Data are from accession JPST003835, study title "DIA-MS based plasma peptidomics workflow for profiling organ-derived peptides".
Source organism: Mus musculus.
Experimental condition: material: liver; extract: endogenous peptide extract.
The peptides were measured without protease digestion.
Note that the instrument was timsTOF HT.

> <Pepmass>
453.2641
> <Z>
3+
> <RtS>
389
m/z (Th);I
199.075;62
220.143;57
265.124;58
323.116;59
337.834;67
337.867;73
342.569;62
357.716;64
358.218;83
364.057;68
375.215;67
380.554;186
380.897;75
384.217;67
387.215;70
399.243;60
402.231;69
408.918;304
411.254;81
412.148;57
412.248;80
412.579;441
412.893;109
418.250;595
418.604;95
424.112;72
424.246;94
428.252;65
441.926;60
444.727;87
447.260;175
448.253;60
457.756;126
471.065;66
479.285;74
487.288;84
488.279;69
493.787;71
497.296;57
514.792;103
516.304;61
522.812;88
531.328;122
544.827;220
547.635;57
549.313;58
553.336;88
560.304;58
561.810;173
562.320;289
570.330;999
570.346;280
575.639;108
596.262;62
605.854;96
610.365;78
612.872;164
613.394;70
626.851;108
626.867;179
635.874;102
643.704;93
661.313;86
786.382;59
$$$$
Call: FPNRRDKPKLS
Probability correct: 90%
Close rivals: nothing close
Mods: none; Elemental formula: C60H100N20O16; Mass error: +5.8 ppm; Share of listed intensity explained: 22%; Backbone bonds with an ion: 4 of 10; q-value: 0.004
Peak annotations: {"y10^2": 605.854, "b7^2": 457.756, "b9^2": 570.330, "b10^2": 626.867, "b9-NH3^2": 561.810, "prec-H2O^3": 447.260}